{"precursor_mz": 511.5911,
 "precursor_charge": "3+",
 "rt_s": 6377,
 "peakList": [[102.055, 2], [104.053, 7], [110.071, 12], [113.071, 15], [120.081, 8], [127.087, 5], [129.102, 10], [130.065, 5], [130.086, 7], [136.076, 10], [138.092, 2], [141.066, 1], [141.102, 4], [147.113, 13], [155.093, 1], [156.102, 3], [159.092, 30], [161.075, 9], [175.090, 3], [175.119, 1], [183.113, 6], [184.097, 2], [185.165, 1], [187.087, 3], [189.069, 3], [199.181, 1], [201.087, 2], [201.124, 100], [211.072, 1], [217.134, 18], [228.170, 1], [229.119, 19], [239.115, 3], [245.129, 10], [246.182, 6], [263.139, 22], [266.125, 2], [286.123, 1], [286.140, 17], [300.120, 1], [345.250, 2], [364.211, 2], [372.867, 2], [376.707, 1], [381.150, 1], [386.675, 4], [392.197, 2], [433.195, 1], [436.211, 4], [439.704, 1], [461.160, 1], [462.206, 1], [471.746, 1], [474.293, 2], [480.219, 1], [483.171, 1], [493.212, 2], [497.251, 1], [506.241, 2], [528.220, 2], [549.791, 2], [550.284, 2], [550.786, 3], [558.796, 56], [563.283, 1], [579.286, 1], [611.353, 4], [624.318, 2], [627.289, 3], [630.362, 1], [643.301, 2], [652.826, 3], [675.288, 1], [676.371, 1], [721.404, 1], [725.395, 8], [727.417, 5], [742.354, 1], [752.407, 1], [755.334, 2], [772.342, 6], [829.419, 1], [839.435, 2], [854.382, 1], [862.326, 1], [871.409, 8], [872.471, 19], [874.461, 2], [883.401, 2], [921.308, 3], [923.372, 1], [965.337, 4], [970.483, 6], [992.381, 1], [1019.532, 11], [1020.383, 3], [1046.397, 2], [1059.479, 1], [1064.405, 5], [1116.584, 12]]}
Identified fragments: 102.055 -> E immonium, 104.053 -> M immonium, 110.071 -> H immonium, 120.081 -> F immonium, 129.102 -> y1-H2O, 130.086 -> y1-NH3, 147.113 -> y1, 161.075 -> int(GM-CO), 189.069 -> int(GM), 201.124 -> a2, 217.134 -> int(PF-CO), 228.170 -> y2-H2O, 229.119 -> b2, 245.129 -> int(PF), 246.182 -> y2, 286.123 -> int(GMP), 286.140 -> b3, 345.250 -> y3, 381.150 -> int(NHE), 392.197 -> int(PFF), 474.293 -> y4, 480.219 -> int(NHEV), 506.241 -> int(PFFN), 528.220 -> int(FNHE), 549.791 -> y9-H2O^2, 550.284 -> y9-NH3^2, 550.786 -> y9-NH3^2 M+1, 558.796 -> y9^2, 611.353 -> y5, 624.318 -> y10^2, 643.301 -> int(PFFNH), 652.826 -> y11^2, 725.395 -> y6, 772.342 -> int(PFFNHE), 872.471 -> y7, 1019.532 -> y8, 1059.479 -> b9, 1116.584 -> y9
Best hit: DLGMPFFNHEVVK
Certainty: 99%
Mods: none
Chemical formula: C71H105N17O19S
Precursor mass error: +1.4 ppm
Intensity explained: 65%
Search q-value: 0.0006

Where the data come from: Conditions of this sample: organism: Phelipanche ramosa; material: seeds. Enzyme: trypsin. The spectra come from Orbitrap Exploris 240, and fragmentation was by HCD.